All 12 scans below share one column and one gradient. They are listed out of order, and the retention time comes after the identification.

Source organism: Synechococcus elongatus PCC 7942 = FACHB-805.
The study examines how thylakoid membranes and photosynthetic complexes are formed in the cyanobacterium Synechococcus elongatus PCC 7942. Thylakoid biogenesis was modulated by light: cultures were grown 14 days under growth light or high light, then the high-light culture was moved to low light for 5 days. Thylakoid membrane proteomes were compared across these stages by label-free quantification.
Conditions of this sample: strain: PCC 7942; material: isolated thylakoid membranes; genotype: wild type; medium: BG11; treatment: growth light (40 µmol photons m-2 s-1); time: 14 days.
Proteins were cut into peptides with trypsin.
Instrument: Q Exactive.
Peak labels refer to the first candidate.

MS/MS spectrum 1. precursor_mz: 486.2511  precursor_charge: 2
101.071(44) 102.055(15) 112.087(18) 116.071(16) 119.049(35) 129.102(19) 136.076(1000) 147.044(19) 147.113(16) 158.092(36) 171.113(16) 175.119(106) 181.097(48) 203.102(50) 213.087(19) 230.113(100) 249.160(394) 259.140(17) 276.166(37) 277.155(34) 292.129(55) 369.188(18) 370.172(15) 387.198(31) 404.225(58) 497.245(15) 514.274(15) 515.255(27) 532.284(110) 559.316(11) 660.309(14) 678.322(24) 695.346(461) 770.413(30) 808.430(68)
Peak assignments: 101.071: immonium Q; 112.087: immonium R-NH3; 136.076: immonium Y; 158.092: y1-NH3+; 175.119: y1+; 230.113: internal-QT; 249.160: a2+; 276.166: y2+; 277.155: b2+; 292.129: internal-YQ; 387.198: y3-NH3+; 404.225: y3+; 514.274: y4-H2O+; 515.255: y4-NH3+; 532.284: y4+; 678.322: b5-H2O+; 695.346: y5+; 808.430: y6+
Sequence: YIYQQTR (prob. 0.99)
RT (min): 25.9

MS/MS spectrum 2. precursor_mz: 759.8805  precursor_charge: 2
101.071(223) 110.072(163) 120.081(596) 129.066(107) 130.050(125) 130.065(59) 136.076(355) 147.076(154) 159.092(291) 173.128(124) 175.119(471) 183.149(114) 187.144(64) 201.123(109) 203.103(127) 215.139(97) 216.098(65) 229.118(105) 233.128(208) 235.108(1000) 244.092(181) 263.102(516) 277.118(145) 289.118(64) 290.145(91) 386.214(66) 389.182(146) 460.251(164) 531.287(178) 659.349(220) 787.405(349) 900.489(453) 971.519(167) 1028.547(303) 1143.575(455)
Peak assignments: 101.071: immonium Q; 120.081: immonium F; 129.066: internal-GA; 175.119: y1+; 201.123: internal-LD-CO; 229.118: internal-LD; 235.108: a2+; 244.092: internal-DGA; 263.102: b2+; 290.145: y2+; 460.251: y4+; 531.287: y5+; 659.349: y6+; 787.405: y7+; 900.489: y8+; 971.519: y9+; 1028.547: y10+; 1143.575: y11+
Sequence: DFLDGALQQAGIDR (prob. 0.99)
RT (min): 68.0

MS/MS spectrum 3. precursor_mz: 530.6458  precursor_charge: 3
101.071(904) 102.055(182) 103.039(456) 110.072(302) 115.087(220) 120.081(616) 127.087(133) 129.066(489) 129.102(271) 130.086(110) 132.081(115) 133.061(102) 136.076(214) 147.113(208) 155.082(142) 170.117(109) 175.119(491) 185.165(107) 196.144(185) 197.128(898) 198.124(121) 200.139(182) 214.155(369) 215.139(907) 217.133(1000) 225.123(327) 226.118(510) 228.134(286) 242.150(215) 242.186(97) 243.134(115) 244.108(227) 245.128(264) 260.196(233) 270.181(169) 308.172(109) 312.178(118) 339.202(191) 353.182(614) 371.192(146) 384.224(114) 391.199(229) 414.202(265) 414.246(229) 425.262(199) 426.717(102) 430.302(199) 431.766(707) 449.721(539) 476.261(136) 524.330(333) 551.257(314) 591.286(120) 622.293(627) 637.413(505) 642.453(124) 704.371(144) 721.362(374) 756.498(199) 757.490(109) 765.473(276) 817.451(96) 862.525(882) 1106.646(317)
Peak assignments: 101.071: immonium Q; 102.055: a1+; 110.072: immonium H; 120.081: immonium F; 175.119: y1+; 215.139: a2+; 225.123: b2-H2O+; 243.134: b2+; 312.178: y2+; 339.202: internal-QIP; 353.182: b3-H2O+; 371.192: b3+; 425.262: y3+; 431.766: y7++; 524.330: y4+; 637.413: y5+; 765.473: y6+; 862.525: y7+; 1106.646: y9+
Sequence: EIQIPFPQLVLHR (prob. 0.99)
RT (min): 63.3

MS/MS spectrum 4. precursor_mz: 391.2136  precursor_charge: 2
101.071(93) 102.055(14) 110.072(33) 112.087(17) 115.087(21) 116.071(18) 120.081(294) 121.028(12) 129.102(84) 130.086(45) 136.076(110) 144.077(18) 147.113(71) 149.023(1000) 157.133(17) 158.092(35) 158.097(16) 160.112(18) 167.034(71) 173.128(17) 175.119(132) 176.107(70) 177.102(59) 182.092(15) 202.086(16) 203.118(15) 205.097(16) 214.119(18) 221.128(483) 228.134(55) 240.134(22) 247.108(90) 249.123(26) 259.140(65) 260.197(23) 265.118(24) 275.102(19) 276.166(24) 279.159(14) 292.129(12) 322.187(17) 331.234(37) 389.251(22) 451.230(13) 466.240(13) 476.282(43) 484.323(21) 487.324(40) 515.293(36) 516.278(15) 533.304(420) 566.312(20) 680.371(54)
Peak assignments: 112.087: immonium R-NH3; 120.081: immonium F; 158.092: y1-NH3+; 175.119: y1+; 177.102: internal-FG-CO; 205.097: internal-FG; 221.128: a2+; 249.123: b2+; 259.140: y2-NH3+; 276.166: y2+; 292.129: internal-FGS; 389.251: y3+; 476.282: y4+; 515.293: y5-H2O+; 516.278: y5-NH3+; 533.304: y5+; 680.371: y6+
Sequence: TFGSLTR (prob. 0.99)
RT (min): 31.0

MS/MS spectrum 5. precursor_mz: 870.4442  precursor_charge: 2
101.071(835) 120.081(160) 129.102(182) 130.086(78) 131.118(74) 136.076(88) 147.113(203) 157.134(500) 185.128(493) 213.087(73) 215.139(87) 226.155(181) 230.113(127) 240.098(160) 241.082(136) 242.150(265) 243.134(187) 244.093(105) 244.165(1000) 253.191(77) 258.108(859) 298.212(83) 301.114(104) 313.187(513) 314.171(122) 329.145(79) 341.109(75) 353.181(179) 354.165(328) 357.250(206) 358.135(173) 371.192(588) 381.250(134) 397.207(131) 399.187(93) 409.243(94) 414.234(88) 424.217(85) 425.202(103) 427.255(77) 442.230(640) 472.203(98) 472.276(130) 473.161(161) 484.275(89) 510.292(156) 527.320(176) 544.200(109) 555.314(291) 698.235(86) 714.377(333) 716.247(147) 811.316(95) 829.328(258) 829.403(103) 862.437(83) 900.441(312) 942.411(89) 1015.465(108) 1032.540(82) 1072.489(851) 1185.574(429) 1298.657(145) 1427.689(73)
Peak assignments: 101.071: immonium Q; 129.102: y1-H2O+; 130.086: y1-NH3+; 147.113: y1+; 157.134: a2+; 185.128: b2+; 215.139: internal-EL-CO; 226.155: y2-H2O+; 230.113: internal-QE-CO; 240.098: internal-QE-H2O; 242.150: internal-LQ; 243.134: internal-EL; 244.093: internal-QD; 244.165: y2+; 258.108: internal-QE; 301.114: internal-GQD; 313.187: b3+; 353.181: internal-LQE-H2O; 357.250: y3+; 358.135: internal-DGGQ; 371.192: internal-LQE; 414.234: a4+; 424.217: b4-H2O+; 425.202: b4-NH3+; 442.230: b4+; 472.276: y4+; 484.275: internal-LQEL; 527.320: a5+; 555.314: b5+; 714.377: y7+; 829.403: y8+; 900.441: y9+; 1015.465: y10+; 1072.489: y11+; 1185.574: y12+; 1298.657: y13+; 1427.689: y14+
Sequence: ALQELLGDADGGQDLPK (prob. 0.99)
RT (min): 55.3

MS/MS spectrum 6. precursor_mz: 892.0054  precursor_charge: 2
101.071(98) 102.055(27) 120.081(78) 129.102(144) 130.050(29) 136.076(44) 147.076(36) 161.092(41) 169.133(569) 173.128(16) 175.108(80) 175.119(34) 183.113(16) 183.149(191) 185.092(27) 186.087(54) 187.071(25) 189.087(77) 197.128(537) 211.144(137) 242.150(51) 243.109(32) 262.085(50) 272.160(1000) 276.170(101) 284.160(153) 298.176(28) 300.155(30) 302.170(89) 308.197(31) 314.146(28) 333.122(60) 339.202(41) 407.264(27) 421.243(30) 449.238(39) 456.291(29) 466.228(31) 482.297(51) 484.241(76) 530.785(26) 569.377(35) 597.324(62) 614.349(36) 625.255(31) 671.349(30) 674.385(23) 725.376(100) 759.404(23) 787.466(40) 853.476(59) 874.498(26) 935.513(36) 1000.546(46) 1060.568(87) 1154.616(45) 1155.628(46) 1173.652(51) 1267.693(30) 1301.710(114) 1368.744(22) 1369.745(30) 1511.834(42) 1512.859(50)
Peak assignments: 101.071: immonium Q; 102.055: immonium E; 120.081: immonium F; 161.092: a2+; 175.108: y2+; 189.087: b2+; 272.160: y3+; 284.160: b3-H2O+; 298.176: internal-PSL; 300.155: internal-LGE; 302.170: b3+; 308.197: internal-PLP; 339.202: internal-LQP; 407.264: internal-PLPV; 421.243: a4+; 449.238: b4+; 482.297: y5+; 484.241: internal-PSLGE; 530.785: b10++; 597.324: internal-PSLGEL; 674.385: b6+; 874.498: b8+; 1060.568: b10+; 1155.628: b11-H2O+; 1173.652: b11+; 1301.710: b12+; 1511.834: b14+
Sequence: TSIFKPSLGELQPLPVG (prob. 0.98)
RT (min): 65.5

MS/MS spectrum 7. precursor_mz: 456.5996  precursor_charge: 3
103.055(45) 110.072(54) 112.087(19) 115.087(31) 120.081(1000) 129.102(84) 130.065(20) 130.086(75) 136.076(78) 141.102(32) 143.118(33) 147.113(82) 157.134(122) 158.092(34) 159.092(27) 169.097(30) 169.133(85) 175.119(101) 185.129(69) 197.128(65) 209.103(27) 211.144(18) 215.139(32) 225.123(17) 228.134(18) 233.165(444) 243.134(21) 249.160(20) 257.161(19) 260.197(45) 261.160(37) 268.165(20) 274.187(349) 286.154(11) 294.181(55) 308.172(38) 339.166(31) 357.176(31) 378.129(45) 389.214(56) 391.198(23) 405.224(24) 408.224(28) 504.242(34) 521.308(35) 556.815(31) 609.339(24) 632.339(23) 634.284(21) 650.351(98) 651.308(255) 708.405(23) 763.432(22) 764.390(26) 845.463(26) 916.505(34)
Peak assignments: 110.072: immonium H; 129.102: y1-H2O+; 130.086: y1-NH3+; 136.076: immonium Y; 147.113: y1+; 157.134: a2+; 159.092: immonium W; 185.129: b2+; 260.197: y2+; 556.815: y9++; 609.339: y4+; 708.405: y5+; 845.463: y6+; 916.505: y7+
Sequence: LAAPVAHVWYLK (prob. 0.99)
RT (min): 51.9

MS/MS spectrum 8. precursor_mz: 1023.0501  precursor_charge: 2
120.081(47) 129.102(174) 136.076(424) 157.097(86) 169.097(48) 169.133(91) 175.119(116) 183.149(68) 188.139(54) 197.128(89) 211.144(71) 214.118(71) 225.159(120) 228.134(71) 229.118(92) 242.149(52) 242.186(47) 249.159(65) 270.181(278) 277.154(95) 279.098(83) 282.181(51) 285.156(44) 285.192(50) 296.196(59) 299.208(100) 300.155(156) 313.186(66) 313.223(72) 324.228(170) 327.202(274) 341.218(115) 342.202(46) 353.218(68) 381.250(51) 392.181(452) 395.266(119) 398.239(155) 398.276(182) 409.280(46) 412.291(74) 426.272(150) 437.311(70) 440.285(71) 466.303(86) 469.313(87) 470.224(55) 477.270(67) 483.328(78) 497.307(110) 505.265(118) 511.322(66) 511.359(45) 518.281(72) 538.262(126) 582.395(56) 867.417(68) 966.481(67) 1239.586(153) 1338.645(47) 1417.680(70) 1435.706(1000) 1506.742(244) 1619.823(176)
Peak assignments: 120.081: immonium F; 129.102: a2+; 157.097: b2+; 169.097: internal-AP; 169.133: internal-PV-CO; 175.119: y1+; 197.128: internal-PV; 229.118: internal-EV; 242.186: a3+; 270.181: b3+; 282.181: internal-LAP; 299.208: a4+; 327.202: b4+; 341.218: internal-GVLA; 381.250: internal-VLAP; 398.276: a5+; 426.272: b5+; 470.224: internal-PVGSE; 538.262: y4+; 867.417: y7+; 966.481: y8+; 1239.586: y11+; 1338.645: y12+; 1435.706: y13+; 1506.742: y14+; 1619.823: y15+
Sequence: GVLGVLAPVGSEVTVESFER (prob. 0.99)
RT (min): 68.8

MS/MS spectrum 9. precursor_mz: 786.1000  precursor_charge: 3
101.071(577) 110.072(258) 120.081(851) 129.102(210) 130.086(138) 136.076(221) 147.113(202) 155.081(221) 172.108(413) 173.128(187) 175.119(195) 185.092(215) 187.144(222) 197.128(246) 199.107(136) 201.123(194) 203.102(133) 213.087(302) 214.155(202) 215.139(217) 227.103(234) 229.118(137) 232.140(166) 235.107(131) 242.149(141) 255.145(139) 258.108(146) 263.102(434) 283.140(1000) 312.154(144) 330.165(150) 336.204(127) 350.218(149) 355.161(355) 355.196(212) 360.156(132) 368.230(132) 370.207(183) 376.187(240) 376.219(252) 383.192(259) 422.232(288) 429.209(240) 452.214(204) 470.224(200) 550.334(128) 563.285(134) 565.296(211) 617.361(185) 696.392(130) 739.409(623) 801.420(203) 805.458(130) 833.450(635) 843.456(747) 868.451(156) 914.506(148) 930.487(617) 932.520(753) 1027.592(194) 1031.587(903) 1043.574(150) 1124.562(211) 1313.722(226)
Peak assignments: 101.071: immonium Q; 110.072: immonium H; 129.102: y1-H2O+; 130.086: y1-NH3+; 147.113: y1+; 155.081: a2+; 283.140: internal-PGQ; 336.204: internal-HVV; 350.218: internal-LHV; 355.161: internal-PEQ; 355.196: a4+; 376.219: y3+; 383.192: b4+; 422.232: y7++; 452.214: b5-H2O+; 470.224: b5+; 565.296: b6-H2O+; 617.361: y5+; 696.392: b7+; 805.458: a8+; 833.450: b8+; 843.456: y7+; 914.506: b9-H2O+; 930.487: y8+; 932.520: b9+; 1031.587: b10+; 1043.574: y9+; 1313.722: b13+
Sequence: [Gln->pyro-Glu]-QASISILHVVPGQISPEQLTQK (prob. 0.99)
RT (min): 66.3

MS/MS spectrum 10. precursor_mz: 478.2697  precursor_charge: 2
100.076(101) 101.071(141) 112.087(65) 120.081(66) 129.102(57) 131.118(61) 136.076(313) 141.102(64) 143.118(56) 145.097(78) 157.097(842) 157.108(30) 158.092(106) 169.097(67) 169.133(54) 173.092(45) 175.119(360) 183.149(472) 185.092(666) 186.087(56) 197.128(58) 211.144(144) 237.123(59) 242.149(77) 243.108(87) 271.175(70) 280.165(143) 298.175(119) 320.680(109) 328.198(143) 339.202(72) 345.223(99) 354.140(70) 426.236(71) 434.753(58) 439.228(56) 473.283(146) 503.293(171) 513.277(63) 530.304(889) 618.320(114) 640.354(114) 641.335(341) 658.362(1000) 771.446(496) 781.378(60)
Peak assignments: 101.071: immonium Q; 112.087: immonium R-NH3; 157.097: a2+; 157.108: y1-H2O+; 158.092: y1-NH3+; 175.119: y1+; 183.149: internal-PI-CO; 185.092: b2+; 186.087: internal-QG; 211.144: internal-PI; 242.149: internal-IQ; 243.108: internal-QGG; 271.175: y2-NH3+; 280.165: b3-H2O+; 298.175: b3+; 328.198: y3-NH3+; 339.202: internal-PIQ; 345.223: y3+; 426.236: b4+; 434.753: y9++; 473.283: y5+; 513.277: y6-NH3+; 530.304: y6+; 641.335: y7-NH3+; 658.362: y7+; 771.446: y8+
Sequence: SPIQGGAGIR (prob. 0.99)
RT (min): 27.9

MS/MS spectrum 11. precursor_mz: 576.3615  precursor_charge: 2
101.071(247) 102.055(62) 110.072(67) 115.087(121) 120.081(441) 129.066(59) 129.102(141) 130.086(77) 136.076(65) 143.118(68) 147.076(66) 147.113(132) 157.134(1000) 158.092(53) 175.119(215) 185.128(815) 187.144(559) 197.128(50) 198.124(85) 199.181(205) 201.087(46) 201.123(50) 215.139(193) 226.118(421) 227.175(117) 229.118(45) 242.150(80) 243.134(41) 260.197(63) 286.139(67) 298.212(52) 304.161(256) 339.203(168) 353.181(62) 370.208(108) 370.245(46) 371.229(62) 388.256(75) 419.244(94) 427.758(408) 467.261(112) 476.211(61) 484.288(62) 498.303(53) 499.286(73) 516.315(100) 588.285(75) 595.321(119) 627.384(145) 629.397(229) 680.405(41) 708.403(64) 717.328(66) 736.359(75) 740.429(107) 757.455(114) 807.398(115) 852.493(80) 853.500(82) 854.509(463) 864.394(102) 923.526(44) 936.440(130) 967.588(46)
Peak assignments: 101.071: immonium Q; 129.102: y1-H2O+; 130.086: y1-NH3+; 147.113: y1+; 157.134: a2+; 185.128: b2+; 198.124: internal-PQ-CO; 199.181: internal-IL-CO; 226.118: internal-PQ; 227.175: internal-IL; 242.150: internal-QI; 260.197: y2+; 298.212: b3+; 339.203: internal-LPQ; 370.208: internal-QIQ; 370.245: y3-H2O+; 371.229: y3-NH3+; 388.256: y3+; 419.244: y7-NH3++; 427.758: y7++; 467.261: internal-PQIQ; 498.303: y4-H2O+; 499.286: y4-NH3+; 516.315: y4+; 595.321: internal-PQIQQ; 629.397: y5+; 708.403: internal-PQIQQL; 740.429: y6-NH3+; 757.455: y6+; 854.509: y7+; 967.588: y8+
Sequence: AILPQIQQLK (prob. 0.99)
RT (min): 50.1

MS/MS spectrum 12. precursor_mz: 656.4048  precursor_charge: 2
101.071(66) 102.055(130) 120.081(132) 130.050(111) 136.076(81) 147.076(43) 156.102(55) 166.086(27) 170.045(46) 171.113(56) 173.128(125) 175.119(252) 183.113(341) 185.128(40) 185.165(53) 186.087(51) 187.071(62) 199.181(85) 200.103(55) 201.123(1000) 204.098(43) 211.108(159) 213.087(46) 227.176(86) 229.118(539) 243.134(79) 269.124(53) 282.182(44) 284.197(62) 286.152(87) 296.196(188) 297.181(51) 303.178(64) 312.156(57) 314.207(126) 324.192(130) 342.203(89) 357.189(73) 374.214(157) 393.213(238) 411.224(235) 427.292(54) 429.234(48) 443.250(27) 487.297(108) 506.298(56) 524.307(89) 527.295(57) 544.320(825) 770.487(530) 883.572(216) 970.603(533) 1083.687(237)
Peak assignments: 101.071: immonium Q; 102.055: a1+; 171.113: internal-LG; 175.119: y1+; 185.128: internal-LA; 199.181: internal-LL-CO; 200.103: internal-AQ; 201.123: a2+; 211.108: b2-H2O+; 227.176: internal-LL; 229.118: b2+; 284.197: internal-LLG; 286.152: y2-NH3+; 303.178: y2+; 314.207: a3+; 324.192: b3-H2O+; 342.203: b3+; 357.189: y3-NH3+; 374.214: y3+; 411.224: b4-H2O+; 427.292: internal-LSLL; 429.234: b4+; 487.297: y4+; 524.307: b5-H2O+; 527.295: y5-NH3+; 544.320: y5+; 770.487: y7+; 883.572: y8+; 970.603: y9+; 1083.687: y10+
Sequence: EVLSLLLGLAQR (prob. 0.99)
RT (min): 75.4